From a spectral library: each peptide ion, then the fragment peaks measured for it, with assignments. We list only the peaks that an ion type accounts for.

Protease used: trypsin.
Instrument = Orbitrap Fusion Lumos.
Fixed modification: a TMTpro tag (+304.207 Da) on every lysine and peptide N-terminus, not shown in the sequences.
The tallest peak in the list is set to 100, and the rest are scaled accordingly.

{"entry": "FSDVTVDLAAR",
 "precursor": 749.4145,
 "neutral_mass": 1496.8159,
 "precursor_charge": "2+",
 "ms2": [[175.118, 16, "y1"], [229.129, 4, "y2-NH3"], [246.155, 4, "y2"], [305.213, 8, "cleaved tag"], [316.148, 7, "internal DVT"], [317.191, 5, "y3"], [413.246, 3, "y4-NH3"], [424.287, 9, "a1"], [430.276, 100, "y4"], [452.283, 18, "b1"], [539.312, 3, "b2"], [545.302, 7, "y5"], [644.369, 3, "y6"], [654.341, 25, "b3"], [727.399, 6, "y7-H2O"], [740.401, 5, "precursor-H2O++"], [745.417, 7, "y7"], [753.410, 19, "b4"], [836.440, 7, "b5-H2O"], [844.484, 50, "y8"], [854.455, 14, "b5"], [953.522, 5, "b6"], [959.510, 6, "y9"], [1046.543, 21, "y10"], [1068.552, 38, "b7"], [1181.627, 4, "b8"], [1252.658, 4, "b9"]]}
Confidence in the match: 0.99

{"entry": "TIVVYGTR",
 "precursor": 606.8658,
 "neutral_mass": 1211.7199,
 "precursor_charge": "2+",
 "ms2": [[175.119, 52, "y1"], [259.140, 13, "y2-NH3"], [305.213, 9, "cleaved tag"], [316.161, 22, "y3-NH3"], [333.187, 17, "y3"], [378.268, 6, "a1"], [406.262, 34, "b1"], [479.224, 30, "y4-NH3"], [491.350, 5, "a2"], [496.251, 21, "y4"], [519.345, 50, "b2"], [590.419, 7, "a3"], [595.319, 17, "y5"], [597.859, 14, "precursor-H2O++"], [618.414, 100, "b3"], [689.487, 6, "a4"], [694.387, 21, "y6"], [717.482, 90, "b4"], [807.470, 31, "y7"], [852.549, 7, "a5"], [880.547, 20, "b5"], [937.568, 13, "b6"]]}
Confidence in the match: 0.99

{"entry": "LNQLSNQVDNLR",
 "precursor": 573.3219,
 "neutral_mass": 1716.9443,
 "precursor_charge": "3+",
 "ms2": [[175.119, 12, "y1"], [202.083, 4, "internal SN"], [230.077, 3, "internal DN"], [243.108, 6, "internal NQ"], [288.202, 6, "y2"], [305.214, 20, "cleaved tag"], [330.141, 4, "internal SNQ"], [363.698, 3, "y6-H2O++"], [385.219, 5, "y3-NH3"], [390.303, 6, "a1"], [402.245, 40, "y3"], [418.298, 51, "b1"], [500.245, 4, "y4-NH3"], [504.347, 4, "a2"], [517.272, 40, "y4"], [532.341, 72, "b2"], [616.340, 40, "y5"], [632.404, 19, "a3"], [643.375, 7, "b3-NH3"], [660.400, 100, "b3"], [726.387, 3, "y6-H2O"], [727.372, 10, "y6-NH3"], [744.399, 19, "y6"], [745.490, 4, "a4"], [756.454, 2, "b4-NH3"], [773.484, 12, "b4"], [841.414, 8, "y7-NH3"], [842.506, 4, "b5-H2O"], [858.441, 31, "y7"], [860.516, 6, "b5"], [927.464, 3, "y8-H2O"], [928.447, 21, "y8-NH3"], [945.473, 71, "y8"], [974.560, 3, "b6"], [1041.531, 4, "y9-NH3"], [1058.558, 7, "y9"]]}
Confidence in the match: 0.99

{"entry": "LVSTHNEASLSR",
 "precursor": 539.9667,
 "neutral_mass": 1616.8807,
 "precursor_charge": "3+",
 "ms2": [[110.071, 100, "immonium H"], [305.215, 28, "cleaved tag"], [418.299, 47, "b1"], [421.756, 13, "b5++"], [457.228, 16, "y8++"], [462.267, 16, "y4"], [517.366, 29, "b2"], [533.304, 39, "y5"], [586.388, 24, "b3-H2O"], [604.400, 44, "b3"], [644.336, 12, "y6-H2O"], [662.343, 43, "y6"], [687.438, 39, "b4-H2O"], [705.450, 49, "b4"], [776.390, 77, "y7"], [913.447, 15, "y8"], [1101.531, 14, "y10"], [1102.537, 15, "y10 13C"]]}
Confidence in the match: 0.99

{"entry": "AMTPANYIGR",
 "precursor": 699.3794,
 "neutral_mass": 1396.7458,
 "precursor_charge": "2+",
 "ms2": [[136.075, 31, "immonium Y"], [175.119, 39, "y1"], [215.114, 9, "y2-NH3"], [232.140, 14, "y2"], [283.139, 39, "internal PAN"], [305.213, 26, "cleaved tag"], [328.197, 11, "y3-NH3"], [345.224, 18, "y3"], [348.256, 29, "a1"], [376.251, 94, "b1"], [446.202, 31, "internal PANY"], [507.291, 40, "b2"], [508.287, 25, "y4"], [559.284, 14, "internal PANYI"], [580.344, 10, "a3"], [590.329, 13, "b3-H2O"], [605.303, 19, "y5-NH3"], [608.339, 100, "b3"], [622.328, 10, "y5"], [690.865, 15, "precursor-NH3++"], [773.392, 29, "y7-NH3"], [776.428, 35, "b5"], [790.419, 92, "y7"], [890.471, 80, "b6"], [1022.507, 77, "y9"], [1025.539, 8, "a7"], [1053.535, 37, "b7"]]}
Confidence in the match: 0.99

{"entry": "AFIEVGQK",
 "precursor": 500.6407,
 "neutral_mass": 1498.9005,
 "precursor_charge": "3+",
 "ms2": [[281.678, 12, "y2-NH3++"], [305.214, 12, "cleaved tag"], [348.254, 4, "a1"], [376.251, 25, "b1"], [434.293, 2, "y1-NH3"], [451.320, 74, "y1"], [495.326, 7, "a2"], [523.320, 70, "b2"], [562.354, 10, "y2-NH3"], [579.378, 9, "y2"], [608.408, 8, "a3"], [619.373, 10, "y3-NH3"], [636.402, 100, "b3"], [735.468, 6, "y4"], [737.446, 10, "a4"], [765.446, 79, "b4"], [864.514, 4, "b5"], [921.542, 3, "b6"]]}
Confidence in the match: 0.99